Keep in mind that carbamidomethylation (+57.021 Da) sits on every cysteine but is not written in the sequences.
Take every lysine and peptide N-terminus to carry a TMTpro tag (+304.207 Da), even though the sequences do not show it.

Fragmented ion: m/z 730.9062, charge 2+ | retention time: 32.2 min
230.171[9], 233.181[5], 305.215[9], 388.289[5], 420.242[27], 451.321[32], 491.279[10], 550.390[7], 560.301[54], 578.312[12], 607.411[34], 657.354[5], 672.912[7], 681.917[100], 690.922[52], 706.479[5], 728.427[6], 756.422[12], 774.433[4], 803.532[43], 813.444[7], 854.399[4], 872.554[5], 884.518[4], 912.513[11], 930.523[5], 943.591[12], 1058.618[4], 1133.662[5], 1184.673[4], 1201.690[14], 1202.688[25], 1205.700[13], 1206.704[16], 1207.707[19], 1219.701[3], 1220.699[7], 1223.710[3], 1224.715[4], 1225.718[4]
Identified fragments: cleaved tag (305.215), b1 (420.242), y1 (451.321), b2 (491.279), y2 (550.390), b3-H3PO4 (560.301), y3 (607.411), b4-H3PO4 (657.354), precursor-H3PO4²⁺ (681.917), y4 (706.479), b5-H3PO4 (756.422), y5 (803.532), b6-H3PO4 (813.444), b5 (854.399), y6-H3PO4 (872.554), b7-H3PO4 (912.513), y7-H3PO4 (943.591)
Match: DAS(ph)PVGVK 0.99
Formula: C49[13C]14H108N11[15N]4O21P
Calculated mass: 1459.7933 Da
From protein: Voltage-dependent calcium channel gamma-2 subunit (Cacng2, O88602)
Taxon: Mus musculus
Precursor neutral mass: 1459.798 Da
Residues the ladder does not order: none

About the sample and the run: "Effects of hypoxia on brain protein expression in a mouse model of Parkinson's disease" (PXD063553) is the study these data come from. The sample comes from Mus musculus. Substantia nigra lysed in urea/SDS EPPS buffer, reduced, alkylated, SP3 cleanup, Lys-C/trypsin digestion, TMTpro labelling and pooling; Fe-NTA phosphopeptide enrichment, flow-through for total proteome with basic reversed-phase fractionation; Orbitrap Fusion Lumos/Eclipse LC-MS/MS. Sample details: strain: C57BL/6J; material: substantia nigra; extract: phosphopeptide enrichment (Fe-NTA); method: TMTpro multiplex, Orbitrap LC-MS/MS; mixed conditions: alpha-synuclein monomer or preformed fibril injection, normoxia (21% oxygen) or hypoxia (11% oxygen). The peptides result from digestion with trypsin. Precursors were fragmented using HCD.